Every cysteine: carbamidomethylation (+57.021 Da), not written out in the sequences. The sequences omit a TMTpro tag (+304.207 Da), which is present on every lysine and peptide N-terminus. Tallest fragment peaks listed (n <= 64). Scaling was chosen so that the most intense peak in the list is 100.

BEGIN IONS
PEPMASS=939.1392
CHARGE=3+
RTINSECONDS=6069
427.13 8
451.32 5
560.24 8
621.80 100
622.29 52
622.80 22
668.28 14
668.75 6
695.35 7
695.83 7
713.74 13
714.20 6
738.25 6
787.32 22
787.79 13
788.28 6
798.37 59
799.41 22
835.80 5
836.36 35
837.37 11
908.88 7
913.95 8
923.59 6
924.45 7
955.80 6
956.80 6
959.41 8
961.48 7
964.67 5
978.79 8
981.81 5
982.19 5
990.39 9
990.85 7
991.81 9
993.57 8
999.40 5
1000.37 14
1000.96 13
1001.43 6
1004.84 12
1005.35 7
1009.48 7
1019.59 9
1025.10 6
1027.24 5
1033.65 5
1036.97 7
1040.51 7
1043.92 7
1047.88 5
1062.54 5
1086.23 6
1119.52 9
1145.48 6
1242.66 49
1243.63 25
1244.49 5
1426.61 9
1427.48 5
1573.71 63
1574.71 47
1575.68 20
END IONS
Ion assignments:
451.32 y1
621.80 y8++
695.35 y9++
713.74 b9++
787.32 b10++
798.37 y4
799.41 y4 isotope
835.80 b11++
836.36 b5
837.37 b5 isotope
961.48 y5
990.39 y13++
1000.37 b14-H2O++
1009.48 b14++
1119.52 b7
1145.48 y7
1242.66 y8
1243.63 y8 isotope
1426.61 b9
1427.48 b9 isotope
1573.71 b10
1574.71 b10 isotope
Top candidate: AQM(ox)GQPWCFFPPSYPSYK, 0.90
Calculated monoisotopic mass: 2814.3795 Da; Share of listed intensity explained: 58%; Backbone bonds with an ion: 8 of 17; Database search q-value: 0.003; Precursor neutral mass: 2814.396 Da; Order taken from the database: A1-Q5, P6-W7, C8-F9, P12-S13, P15-Y17

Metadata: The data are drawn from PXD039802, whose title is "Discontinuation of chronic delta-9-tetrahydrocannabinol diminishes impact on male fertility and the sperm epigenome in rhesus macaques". The sample was obtained from Macaca mulatta. Sample conditions: run type: fraction series; material: seminal fluid; mixed conditions: pre-THC, moderate THC, heavy THC and post-discontinuation samples plus pooled reference. Protein cleavage by trypsin. The data come from Orbitrap Fusion. The fragment scans are low resolution (about ±0.5 m/z).